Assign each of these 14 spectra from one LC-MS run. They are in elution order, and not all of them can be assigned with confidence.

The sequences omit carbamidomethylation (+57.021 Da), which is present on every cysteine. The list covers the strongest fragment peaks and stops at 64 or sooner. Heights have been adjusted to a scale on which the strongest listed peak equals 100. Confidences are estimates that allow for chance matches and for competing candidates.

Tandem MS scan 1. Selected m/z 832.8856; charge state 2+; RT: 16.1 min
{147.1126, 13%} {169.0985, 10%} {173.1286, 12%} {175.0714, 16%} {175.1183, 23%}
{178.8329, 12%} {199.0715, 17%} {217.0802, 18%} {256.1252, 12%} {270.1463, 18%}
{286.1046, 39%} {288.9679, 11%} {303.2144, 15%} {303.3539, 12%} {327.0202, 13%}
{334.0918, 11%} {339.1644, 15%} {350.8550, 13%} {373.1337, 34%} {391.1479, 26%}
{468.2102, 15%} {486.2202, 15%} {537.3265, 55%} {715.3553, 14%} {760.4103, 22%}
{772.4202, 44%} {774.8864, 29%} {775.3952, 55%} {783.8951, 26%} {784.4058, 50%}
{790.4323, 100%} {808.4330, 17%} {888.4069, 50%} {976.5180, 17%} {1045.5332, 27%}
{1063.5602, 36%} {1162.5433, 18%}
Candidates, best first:
  SSESLSSVPSS[+79.9663]PHRK - fairly confident
  SSESLSSVPS[+79.9663]SPHRK - doubtful
Too few site-determining ions to place the modification firmly.
Chemical formula: C65H110N21O28P; Monoisotopic mass: 1663.7567 Da; Share of listed intensity explained: 50%; From protein: Protein DOP1B (Dop1b, Q3UHQ6); Organism: Mus musculus
Labelled peaks, taking the likeliest candidate:
- y1, 147.1126
- b2, 175.0714
- int. SE-H2O, 199.0715
- int. SE, 217.0802
- b3-H2O, 286.1046
- y2, 303.2144
- b4-H2O, 373.1337
- b4, 391.1479
- b5-H2O, 486.2202
- y4, 537.3265
- precursor-H3PO4++, 783.8951
- y7-H3PO4, 790.4323
- y7, 888.4069
- y10-H3PO4, 1063.5602

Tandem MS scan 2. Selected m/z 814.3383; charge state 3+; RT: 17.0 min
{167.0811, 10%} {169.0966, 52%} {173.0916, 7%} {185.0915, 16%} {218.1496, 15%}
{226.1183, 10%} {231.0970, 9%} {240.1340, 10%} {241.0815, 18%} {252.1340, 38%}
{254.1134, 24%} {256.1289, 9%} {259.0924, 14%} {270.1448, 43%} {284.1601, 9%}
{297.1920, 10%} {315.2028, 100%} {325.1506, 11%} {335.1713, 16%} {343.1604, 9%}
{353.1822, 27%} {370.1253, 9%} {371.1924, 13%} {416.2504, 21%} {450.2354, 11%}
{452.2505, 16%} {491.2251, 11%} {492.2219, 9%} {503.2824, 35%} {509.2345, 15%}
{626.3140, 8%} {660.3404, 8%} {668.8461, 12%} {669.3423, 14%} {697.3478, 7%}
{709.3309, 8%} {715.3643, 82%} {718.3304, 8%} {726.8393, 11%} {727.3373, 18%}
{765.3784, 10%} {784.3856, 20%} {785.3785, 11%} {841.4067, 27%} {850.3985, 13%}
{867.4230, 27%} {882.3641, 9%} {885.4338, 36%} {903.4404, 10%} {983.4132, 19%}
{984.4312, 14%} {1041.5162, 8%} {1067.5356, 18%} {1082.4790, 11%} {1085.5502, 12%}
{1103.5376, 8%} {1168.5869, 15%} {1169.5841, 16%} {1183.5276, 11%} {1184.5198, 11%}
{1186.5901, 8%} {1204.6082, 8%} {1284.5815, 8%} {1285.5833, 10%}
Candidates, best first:
  LQGT[+79.9663]PECSLRY[+79.9663]CTDPSTAPK - doubtful
  LQGT[+79.9663]PECS[+79.9663]LRYCTDPSTAPK - doubtful
  LQGTPECS[+79.9663]LRY[+79.9663]CTDPSTAPK - doubtful
Too few site-determining ions to place the modification firmly.
Labelled peaks, taking the likeliest candidate:
- int. TAP-H2O, 252.1340
- int. TAP, 270.1448
- y3-H2O, 297.1920
- y3, 315.2028
- y4, 416.2504
- y5, 503.2824
- y7-H2O, 697.3478
- y7, 715.3643

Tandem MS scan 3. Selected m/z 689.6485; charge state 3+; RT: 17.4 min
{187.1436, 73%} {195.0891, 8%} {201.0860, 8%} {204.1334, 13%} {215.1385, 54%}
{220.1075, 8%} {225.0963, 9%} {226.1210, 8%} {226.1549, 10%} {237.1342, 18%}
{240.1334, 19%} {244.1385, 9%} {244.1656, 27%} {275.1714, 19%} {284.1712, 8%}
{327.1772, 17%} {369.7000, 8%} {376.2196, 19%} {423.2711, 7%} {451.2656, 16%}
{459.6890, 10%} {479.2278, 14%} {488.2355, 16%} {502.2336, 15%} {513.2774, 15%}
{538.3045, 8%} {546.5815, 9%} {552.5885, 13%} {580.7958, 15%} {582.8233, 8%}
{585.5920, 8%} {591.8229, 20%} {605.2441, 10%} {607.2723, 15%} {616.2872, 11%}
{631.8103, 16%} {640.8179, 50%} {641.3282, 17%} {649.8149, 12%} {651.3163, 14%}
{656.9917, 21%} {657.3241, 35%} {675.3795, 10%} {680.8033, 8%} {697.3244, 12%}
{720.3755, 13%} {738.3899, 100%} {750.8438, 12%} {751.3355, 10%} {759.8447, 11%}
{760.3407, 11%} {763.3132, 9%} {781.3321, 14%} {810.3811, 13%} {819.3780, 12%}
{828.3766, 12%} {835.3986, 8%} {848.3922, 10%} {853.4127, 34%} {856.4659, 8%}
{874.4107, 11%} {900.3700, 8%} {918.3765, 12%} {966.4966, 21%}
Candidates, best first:
  TLVHSS[+79.9663]SDGHIDPQHTAGK - tentative
  TLVHSSS[+79.9663]DGHIDPQHTAGK - doubtful
  TLVHS[+79.9663]SSDGHIDPQHTAGK - doubtful
Too few site-determining ions to place the modification firmly.
From protein: TGF-beta-activated kinase 1 and MAP3K7-binding protein 3 (Tab3, Q571K4); Organism: Mus musculus
Labelled peaks, taking the likeliest candidate:
- a2, 187.1436
- int. GH, 195.0891
- y2, 204.1334
- b2, 215.1385
- int. HS, 225.0963
- int. VH, 237.1342
- y3, 275.1714
- y7++, 369.7000
- y4, 376.2196
- a4, 423.2711
- b4, 451.2656
- b10-H3PO4++, 502.2336
- y5, 513.2774
- b5, 538.3045
- y11++, 580.7958
- b12-H3PO4++, 616.2872
- y6, 641.3282
- precursor-H3PO4+++, 656.9917
- precursor-H3PO4+++ isotope, 657.3241
- y7-H2O, 720.3755
- y7, 738.3899
- y15-H3PO4++, 759.8447
- y15-H3PO4++ isotope, 760.3407
- y16-H3PO4++, 828.3766
- y8-H2O, 835.3986
- y8, 853.4127
- y17-NH3++, 918.3765
- y9, 966.4966

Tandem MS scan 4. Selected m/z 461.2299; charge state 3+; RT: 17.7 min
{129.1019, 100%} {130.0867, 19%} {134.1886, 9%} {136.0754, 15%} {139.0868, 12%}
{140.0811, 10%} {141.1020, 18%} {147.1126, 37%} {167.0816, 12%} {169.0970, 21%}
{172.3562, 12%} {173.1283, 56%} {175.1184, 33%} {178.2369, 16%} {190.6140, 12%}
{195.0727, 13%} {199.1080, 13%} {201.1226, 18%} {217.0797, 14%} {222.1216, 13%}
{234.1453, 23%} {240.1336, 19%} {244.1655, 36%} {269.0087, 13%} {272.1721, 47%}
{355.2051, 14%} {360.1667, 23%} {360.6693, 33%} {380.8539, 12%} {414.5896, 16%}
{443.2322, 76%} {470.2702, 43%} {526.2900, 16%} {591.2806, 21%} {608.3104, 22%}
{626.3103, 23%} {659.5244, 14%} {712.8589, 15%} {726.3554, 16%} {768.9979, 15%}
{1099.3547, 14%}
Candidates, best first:
  LSSLEKSS[+79.9663]PTPR - leaning
  LSSLEKS[+79.9663]SPTPR - doubtful
  LSS[+79.9663]LEKSSPTPR - doubtful
Too few site-determining ions to place the modification firmly.
From protein: Elongation factor 1-delta (Eef1d, P57776); Organism: Mus musculus
Labelled peaks, taking the likeliest candidate:
- a2, 173.1283
- y1, 175.1184
- b2, 201.1226
- y2, 272.1721
- y3-H2O, 355.2051
- y4, 470.2702
- y10++, 591.2806

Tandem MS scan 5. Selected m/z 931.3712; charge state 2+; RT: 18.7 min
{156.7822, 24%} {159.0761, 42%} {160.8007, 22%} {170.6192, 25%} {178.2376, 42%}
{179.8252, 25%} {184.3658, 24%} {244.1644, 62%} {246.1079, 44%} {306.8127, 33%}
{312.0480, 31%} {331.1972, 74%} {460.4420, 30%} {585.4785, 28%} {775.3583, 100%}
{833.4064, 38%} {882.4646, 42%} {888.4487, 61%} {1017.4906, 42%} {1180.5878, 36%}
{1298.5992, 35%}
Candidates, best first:
  SASSDT[+79.9663]SEELNSQDSPK - tentative
  SASSDTS[+79.9663]EELNSQDSPK - doubtful
  SASS[+79.9663]DTSEELNSQDSPK - doubtful
Too few site-determining ions to place the modification firmly.
From protein: Na(+)/H(+) exchange regulatory cofactor NHE-RF1 (Nherf1, P70441); Organism: Mus musculus
Labelled peaks, taking the likeliest candidate:
- b2, 159.0761
- y2, 244.1644
- b3, 246.1079
- y3, 331.1972
- y7, 775.3583
- y8, 888.4487
- y9, 1017.4906

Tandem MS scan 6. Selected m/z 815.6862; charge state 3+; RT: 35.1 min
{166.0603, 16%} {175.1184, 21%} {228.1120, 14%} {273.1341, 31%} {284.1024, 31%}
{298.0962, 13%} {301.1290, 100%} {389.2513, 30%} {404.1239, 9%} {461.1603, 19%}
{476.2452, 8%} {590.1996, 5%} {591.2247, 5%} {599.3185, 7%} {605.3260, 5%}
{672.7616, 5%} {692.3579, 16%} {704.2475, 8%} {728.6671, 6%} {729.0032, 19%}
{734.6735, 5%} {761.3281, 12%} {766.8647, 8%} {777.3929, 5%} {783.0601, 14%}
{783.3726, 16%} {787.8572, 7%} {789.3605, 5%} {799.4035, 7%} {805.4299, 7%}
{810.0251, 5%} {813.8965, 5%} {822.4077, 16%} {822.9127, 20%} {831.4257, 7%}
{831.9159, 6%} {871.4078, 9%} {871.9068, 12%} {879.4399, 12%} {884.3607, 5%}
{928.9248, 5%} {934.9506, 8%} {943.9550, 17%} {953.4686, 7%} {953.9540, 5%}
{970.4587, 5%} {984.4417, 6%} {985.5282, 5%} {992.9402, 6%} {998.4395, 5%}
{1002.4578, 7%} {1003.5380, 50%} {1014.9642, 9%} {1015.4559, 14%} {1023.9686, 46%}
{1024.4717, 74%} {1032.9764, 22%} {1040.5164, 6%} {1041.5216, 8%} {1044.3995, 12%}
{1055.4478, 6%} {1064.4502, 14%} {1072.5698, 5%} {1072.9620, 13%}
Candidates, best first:
  YHCENPASCRS[+79.9663]PTLSTDTLR - fairly confident
Chemical formula: C96H154N31O38PS2; Monoisotopic mass: 2444.0250 Da; Share of listed intensity explained: 65%; From protein: IQ motif and SEC7 domain-containing protein 3 (Iqsec3, Q3TES0); Organism: Mus musculus
Labelled peaks:
- y1, 175.1184
- a2, 273.1341
- int. HC, 298.0962
- b2, 301.1290
- y3, 389.2513
- int. CEN, 404.1239
- b3, 461.1603
- b4, 590.1996
- y5, 605.3260
- b11-H3PO4++, 672.7616
- y6, 692.3579
- b5, 704.2475
- y19+++, 761.3281
- y7, 805.4299
- y15-H3PO4++, 822.4077
- y15-H3PO4++ isotope, 822.9127
- y15++, 871.4078
- y15++ isotope, 871.9068
- y16-H3PO4++, 879.4399
- y17-H3PO4++, 943.9550
- y17-NH3++, 984.4417
- y9-H2O, 985.5282
- y17++, 992.9402
- y9, 1003.5380
- y18-H3PO4++, 1023.9686
- y18-H3PO4++ isotope, 1024.4717
- y18-NH3++, 1064.4502
- y10-H3PO4, 1072.5698
- y18++, 1072.9620

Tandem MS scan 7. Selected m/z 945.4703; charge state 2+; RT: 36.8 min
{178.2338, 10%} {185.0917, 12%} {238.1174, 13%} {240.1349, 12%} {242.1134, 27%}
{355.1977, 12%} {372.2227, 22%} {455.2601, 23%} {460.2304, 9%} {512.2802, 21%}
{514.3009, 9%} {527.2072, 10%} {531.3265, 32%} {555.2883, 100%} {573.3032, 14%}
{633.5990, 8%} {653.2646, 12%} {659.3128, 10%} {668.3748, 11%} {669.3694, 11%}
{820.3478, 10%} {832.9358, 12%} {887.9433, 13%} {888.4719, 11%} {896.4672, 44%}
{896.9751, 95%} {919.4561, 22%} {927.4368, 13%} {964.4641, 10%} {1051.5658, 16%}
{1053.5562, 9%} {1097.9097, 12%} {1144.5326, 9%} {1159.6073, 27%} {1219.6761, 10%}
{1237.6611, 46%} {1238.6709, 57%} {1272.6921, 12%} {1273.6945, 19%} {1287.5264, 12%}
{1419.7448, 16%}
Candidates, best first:
  RTLS[+79.9663]DPPSPLPHGPPNK - tentative
  RT[+79.9663]LSDPPSPLPHGPPNK - doubtful
Too few site-determining ions to place the modification firmly.
From protein: Arf-GAP with SH3 domain, ANK repeat and PH domain-containing protein 1 (Asap1, Q9QWY8); Organism: Mus musculus
Labelled peaks, taking the likeliest candidate:
- y4, 455.2601
- y5, 512.2802
- b5-H3PO4, 555.2883
- b5, 653.2646
- precursor-H3PO4++, 896.4672
- precursor-H3PO4++ isotope, 896.9751
- b10, 1144.5326
- y12, 1237.6611
- y12 isotope, 1238.6709

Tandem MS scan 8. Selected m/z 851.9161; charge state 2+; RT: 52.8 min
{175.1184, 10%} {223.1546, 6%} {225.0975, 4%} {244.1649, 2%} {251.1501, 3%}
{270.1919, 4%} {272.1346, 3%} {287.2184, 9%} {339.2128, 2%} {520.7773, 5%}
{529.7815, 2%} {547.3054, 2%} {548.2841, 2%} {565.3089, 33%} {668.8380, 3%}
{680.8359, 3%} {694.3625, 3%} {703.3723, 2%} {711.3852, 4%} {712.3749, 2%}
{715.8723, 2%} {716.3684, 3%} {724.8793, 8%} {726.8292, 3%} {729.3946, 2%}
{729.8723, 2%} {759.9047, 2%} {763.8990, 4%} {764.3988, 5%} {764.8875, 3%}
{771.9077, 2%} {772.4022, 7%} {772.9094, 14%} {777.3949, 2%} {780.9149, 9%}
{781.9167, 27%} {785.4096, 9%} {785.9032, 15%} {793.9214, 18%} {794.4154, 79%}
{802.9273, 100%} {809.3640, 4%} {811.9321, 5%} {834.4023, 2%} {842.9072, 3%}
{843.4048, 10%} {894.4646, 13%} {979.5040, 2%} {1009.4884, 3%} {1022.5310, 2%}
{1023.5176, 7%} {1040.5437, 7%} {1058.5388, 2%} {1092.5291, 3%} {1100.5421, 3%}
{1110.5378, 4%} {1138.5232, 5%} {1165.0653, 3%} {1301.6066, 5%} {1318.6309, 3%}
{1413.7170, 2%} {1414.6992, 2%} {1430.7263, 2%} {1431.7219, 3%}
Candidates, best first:
  RLS[+79.9663]RTDLTDYLNR - confident
Chemical formula: C68H116N23O26P; Monoisotopic mass: 1701.8199 Da; Share of listed intensity explained: 45%; From protein: Cytochrome b-c1 complex subunit 1, mitochondrial (Uqcrc1, Q9CZ13); Organism: Mus musculus
Labelled peaks:
- y1, 175.1184
- b2, 270.1919
- y2-NH3, 272.1346
- b3-H3PO4, 339.2128
- b9-H3PO4++, 520.7773
- y4-NH3, 548.2841
- y4, 565.3089
- b6-H3PO4, 711.3852
- b12-H3PO4++, 715.8723
- b12-H3PO4++ isotope, 716.3684
- y12-H3PO4++, 724.8793
- precursor-H3PO4++, 802.9273
- b6, 809.3640
- precursor-H2O++, 842.9072
- precursor-NH3++, 843.4048
- y7, 894.4646
- y8, 1009.4884
- b9-H3PO4, 1040.5437
- y9-H2O, 1092.5291
- y9, 1110.5378
- b9, 1138.5232
- b12-H3PO4, 1430.7263
- b12-H3PO4 isotope, 1431.7219

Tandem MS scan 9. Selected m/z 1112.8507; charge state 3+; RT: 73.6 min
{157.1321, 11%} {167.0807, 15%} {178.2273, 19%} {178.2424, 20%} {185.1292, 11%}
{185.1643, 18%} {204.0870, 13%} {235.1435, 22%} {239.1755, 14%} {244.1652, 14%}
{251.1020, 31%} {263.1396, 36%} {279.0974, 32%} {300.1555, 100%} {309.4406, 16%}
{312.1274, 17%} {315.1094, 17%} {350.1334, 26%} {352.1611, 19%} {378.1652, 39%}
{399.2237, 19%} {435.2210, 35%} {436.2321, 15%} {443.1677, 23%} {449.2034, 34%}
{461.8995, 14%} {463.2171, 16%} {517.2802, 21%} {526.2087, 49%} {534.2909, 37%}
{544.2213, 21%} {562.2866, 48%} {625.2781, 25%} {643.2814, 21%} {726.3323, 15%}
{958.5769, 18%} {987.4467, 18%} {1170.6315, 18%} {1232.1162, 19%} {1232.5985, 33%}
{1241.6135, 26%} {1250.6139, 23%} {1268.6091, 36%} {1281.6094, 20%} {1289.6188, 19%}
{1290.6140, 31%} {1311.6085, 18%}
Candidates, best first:
  LADYVVPGCQTVLS[+79.9663]PTASEPDTTLTKTS[+79.9663]PK - doubtful
  LADYVVPGCQTVLSPTAS[+79.9663]EPDTTLTKTS[+79.9663]PK - doubtful
Too few site-determining ions to place the modification firmly.
Labelled peaks, taking the likeliest candidate:
- a2, 157.1321
- b2, 185.1292
- y2, 244.1652
- b3, 300.1555
- int. PGC, 315.1094
- int. ADY, 350.1334
- int. DYV, 378.1652
- a4, 435.2210
- int. PGCQ, 443.1677
- int. ADYV, 449.2034
- b4, 463.2171
- a5, 534.2909
- int. PGCQT, 544.2213
- b5, 562.2866
- int. PGCQTV, 643.2814
- y11-H3PO4, 1170.6315
- y11-H2O, 1250.6139
- y11, 1268.6091
- y24-H3PO4++, 1289.6188

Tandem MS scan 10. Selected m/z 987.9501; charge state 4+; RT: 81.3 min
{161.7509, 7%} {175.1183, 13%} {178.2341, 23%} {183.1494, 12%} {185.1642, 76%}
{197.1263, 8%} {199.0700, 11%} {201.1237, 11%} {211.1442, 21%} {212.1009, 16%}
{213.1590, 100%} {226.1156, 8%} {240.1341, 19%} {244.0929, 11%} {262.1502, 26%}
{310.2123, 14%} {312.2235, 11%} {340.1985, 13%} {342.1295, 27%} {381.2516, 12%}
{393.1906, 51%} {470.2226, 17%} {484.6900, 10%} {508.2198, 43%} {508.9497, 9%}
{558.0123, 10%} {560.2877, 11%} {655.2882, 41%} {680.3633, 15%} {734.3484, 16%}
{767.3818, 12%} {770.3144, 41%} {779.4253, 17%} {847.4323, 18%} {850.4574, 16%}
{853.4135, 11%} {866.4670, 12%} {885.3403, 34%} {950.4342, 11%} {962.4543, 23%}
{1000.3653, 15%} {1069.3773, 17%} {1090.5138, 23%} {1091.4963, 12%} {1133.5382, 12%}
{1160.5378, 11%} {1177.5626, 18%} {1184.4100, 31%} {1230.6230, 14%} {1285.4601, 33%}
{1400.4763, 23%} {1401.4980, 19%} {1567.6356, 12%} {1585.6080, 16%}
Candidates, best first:
  LVVPNKGYSSLDQSPDEKPLVALDTDS[+79.9663]DDDFDMSR - fairly confident
Chemical formula: C165H259N42O66PS; Monoisotopic mass: 3947.7660 Da; Share of listed intensity explained: 66%; From protein: Protein FAM219A (Fam219a, Q9D772); Organism: Mus musculus
Labelled peaks:
- y1, 175.1183
- int. PL-CO, 183.1494
- a2, 185.1642
- int. VP, 197.1263
- int. SL, 201.1237
- int. PL, 211.1442
- int. PN, 212.1009
- b2, 213.1590
- int. DQ, 244.0929
- y2, 262.1502
- int. PLV, 310.2123
- b3, 312.2235
- int. PNK, 340.1985
- int. PDE, 342.1295
- int. PLVA, 381.2516
- y3, 393.1906
- int. PDEK, 470.2226
- y4, 508.2198
- y5, 655.2882
- int. PDEKPL, 680.3633
- y6, 770.3144
- y7, 885.3403
- y8, 1000.3653
- y9-H3PO4, 1069.3773
- y10-H3PO4, 1184.4100
- y11-H3PO4, 1285.4601
- y12-H3PO4, 1400.4763

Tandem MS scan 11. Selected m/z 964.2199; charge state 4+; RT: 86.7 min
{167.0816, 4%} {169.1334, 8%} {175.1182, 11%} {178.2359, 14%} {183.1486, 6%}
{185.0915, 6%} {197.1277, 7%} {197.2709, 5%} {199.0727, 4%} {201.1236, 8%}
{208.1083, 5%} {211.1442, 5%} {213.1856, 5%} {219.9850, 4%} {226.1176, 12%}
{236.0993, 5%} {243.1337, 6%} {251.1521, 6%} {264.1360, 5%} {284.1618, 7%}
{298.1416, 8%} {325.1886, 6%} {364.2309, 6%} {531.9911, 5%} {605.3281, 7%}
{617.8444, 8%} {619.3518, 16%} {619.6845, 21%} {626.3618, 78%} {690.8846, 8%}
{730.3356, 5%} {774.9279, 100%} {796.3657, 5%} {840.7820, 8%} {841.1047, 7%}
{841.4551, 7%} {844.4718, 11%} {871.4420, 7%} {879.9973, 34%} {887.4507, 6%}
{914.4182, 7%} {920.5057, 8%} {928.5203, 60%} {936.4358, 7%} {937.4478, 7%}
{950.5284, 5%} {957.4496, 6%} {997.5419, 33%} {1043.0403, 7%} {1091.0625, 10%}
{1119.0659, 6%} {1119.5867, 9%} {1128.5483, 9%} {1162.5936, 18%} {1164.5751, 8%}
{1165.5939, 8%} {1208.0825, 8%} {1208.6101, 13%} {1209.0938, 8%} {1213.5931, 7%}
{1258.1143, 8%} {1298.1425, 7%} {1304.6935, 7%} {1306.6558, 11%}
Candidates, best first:
  GLLSQNGSFGPSPVSGGECS[+79.9663]PPLPAEPPGRPLSATLSR - tentative
Labelled peaks:
- int. PS-H2O, 167.0816
- int. PV-CO, 169.1334
- y1, 175.1182
- int. PL-CO, 183.1486
- int. PS, 185.0915
- int. PV, 197.1277
- int. LS, 201.1236
- int. PL, 211.1442
- int. SPV, 284.1618
- int. PAE, 298.1416
- int. PPLPAE, 605.3281
- y12-NH3++, 617.8444
- y18+++, 619.3518
- y18+++ isotope, 619.6845
- y12++, 626.3618
- y13++, 690.8846
- y15++, 774.9279
- y17++, 879.9973
- y18++, 928.5203
- y20-H3PO4++, 1043.0403

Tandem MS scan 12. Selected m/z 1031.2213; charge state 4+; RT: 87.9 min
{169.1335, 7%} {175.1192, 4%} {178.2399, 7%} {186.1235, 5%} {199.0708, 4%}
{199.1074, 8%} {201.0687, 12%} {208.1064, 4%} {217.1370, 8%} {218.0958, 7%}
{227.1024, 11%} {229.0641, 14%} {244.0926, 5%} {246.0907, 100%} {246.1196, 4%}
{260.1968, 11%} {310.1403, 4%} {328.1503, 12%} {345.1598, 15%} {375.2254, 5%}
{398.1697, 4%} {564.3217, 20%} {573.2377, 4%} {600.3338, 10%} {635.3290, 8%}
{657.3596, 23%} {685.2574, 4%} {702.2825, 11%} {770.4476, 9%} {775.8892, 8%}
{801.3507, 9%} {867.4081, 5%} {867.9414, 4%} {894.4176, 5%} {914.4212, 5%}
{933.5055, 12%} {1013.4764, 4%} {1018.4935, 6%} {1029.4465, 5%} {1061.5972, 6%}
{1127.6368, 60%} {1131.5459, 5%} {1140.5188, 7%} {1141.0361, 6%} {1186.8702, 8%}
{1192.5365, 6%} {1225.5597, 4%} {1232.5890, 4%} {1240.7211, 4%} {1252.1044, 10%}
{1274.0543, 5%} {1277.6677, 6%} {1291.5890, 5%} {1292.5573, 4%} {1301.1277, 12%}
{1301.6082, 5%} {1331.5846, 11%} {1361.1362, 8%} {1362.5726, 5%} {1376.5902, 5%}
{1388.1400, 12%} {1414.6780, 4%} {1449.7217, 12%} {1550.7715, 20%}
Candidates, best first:
  IMNQASEFYLASS[+79.9663]PPSGSFMDDSAMHIPPGLKPHPER - doubtful
  IMNQASEFY[+79.9663]LASSPPSGSFMDDSAMHIPPGLKPHPER - doubtful
  IMNQAS[+79.9663]EFYLASSPPSGSFMDDSAMHIPPGLKPHPER - doubtful
  IMNQASEFYLAS[+79.9663]SPPSGSFMDDSAMHIPPGLKPHPER - doubtful
Too few site-determining ions to place the modification firmly.
Labelled peaks, taking the likeliest candidate:
- y1, 175.1192
- a2, 217.1370
- y10++, 564.3217
- y5, 635.3290
- y28+++, 1013.4764
- y10, 1127.6368
- y20++, 1131.5459
- y11, 1240.7211
- y23++, 1252.1044

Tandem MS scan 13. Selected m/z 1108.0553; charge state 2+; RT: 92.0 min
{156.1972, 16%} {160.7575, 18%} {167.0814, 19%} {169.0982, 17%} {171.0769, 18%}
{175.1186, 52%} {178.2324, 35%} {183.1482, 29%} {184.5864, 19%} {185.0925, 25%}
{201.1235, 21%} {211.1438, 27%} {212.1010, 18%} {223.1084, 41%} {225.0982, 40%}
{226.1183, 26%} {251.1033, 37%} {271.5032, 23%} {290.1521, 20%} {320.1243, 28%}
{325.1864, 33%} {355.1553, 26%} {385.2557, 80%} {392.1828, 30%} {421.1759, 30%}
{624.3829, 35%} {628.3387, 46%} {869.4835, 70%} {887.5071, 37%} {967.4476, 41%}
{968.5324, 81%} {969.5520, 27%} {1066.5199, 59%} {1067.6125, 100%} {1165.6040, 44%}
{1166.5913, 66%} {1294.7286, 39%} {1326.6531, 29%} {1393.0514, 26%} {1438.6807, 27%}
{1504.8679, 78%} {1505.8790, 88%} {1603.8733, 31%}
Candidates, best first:
  SYSTSSPINIVVSSAGLS[+79.9663]PIR - fairly confident
Chemical formula: C93H156N25O35P; Monoisotopic mass: 2214.0933 Da; Share of listed intensity explained: 58%; From protein: Catenin delta-2 (Ctnnd2, O35927); Organism: Mus musculus
Labelled peaks:
- int. SP-H2O, 167.0814
- y1, 175.1186
- int. PI-CO, 183.1482
- int. SP, 185.0925
- int. PI, 211.1438
- a2, 223.1084
- b2, 251.1033
- b3-H2O, 320.1243
- int. PIN, 325.1864
- y3, 385.2557
- b4-H2O, 421.1759
- y6-H3PO4, 624.3829
- y9-H3PO4, 869.4835
- y9, 967.4476
- y10, 1066.5199
- y11-H3PO4, 1067.6125
- y11, 1165.6040
- y13-H3PO4, 1294.7286
- y15-H3PO4, 1504.8679
- y15-H3PO4 isotope, 1505.8790

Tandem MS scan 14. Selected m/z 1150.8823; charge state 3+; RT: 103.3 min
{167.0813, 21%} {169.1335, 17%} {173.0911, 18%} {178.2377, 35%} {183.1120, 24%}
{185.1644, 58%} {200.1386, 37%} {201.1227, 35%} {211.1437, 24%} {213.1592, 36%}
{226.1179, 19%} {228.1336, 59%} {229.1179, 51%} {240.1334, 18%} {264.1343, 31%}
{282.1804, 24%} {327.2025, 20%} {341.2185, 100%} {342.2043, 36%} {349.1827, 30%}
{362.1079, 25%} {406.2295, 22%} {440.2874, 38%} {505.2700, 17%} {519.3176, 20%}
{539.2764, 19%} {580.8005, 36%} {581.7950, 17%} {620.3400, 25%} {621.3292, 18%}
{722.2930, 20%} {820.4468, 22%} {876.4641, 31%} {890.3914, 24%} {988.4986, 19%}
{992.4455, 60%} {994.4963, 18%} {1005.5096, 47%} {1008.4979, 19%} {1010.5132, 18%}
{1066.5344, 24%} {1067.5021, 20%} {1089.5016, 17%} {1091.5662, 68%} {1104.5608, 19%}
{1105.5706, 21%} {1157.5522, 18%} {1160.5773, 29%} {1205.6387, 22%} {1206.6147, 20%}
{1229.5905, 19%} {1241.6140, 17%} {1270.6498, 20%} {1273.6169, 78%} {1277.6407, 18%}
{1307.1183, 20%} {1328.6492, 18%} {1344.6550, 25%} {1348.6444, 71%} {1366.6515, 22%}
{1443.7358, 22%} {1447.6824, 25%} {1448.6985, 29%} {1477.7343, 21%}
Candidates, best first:
  DLLYAQGLGDITDMTNALVGMS[+79.9663]PSSSLSALSSR - fairly confident
Chemical formula: C142H237N38O55PS2; Monoisotopic mass: 3449.6096 Da; Share of listed intensity explained: 31%; From protein: Kinesin-like protein KIF1A (Kif1a, P33173); Organism: Mus musculus
Labelled peaks:
- a2, 201.1227
- int. GLG, 228.1336
- b2, 229.1179
- int. ALVG, 341.2185
- b3, 342.2043
- y3, 349.1827
- b4, 505.2700
- y12-H3PO4++, 580.8005
- y6, 620.3400
- y8, 820.4468
- y11, 1091.5662
- y12-H3PO4, 1160.5773
- y14-H3PO4, 1348.6444

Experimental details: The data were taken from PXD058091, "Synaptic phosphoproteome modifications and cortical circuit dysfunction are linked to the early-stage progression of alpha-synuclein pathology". Sample: Mus musculus. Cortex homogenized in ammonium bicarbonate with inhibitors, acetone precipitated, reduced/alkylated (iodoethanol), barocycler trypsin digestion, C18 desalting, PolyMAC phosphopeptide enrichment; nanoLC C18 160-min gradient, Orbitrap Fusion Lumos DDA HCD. Sample details: strain: C57; material: sensorimotor cortex homogenate; treatment: alpha-synuclein preformed fibrils; time: 3 months post-injection; extract: phosphopeptide enrichment (PolyMAC). For digestion, trypsin was used. Fragment spectra were generated by HCD and measured on Orbitrap Fusion Lumos.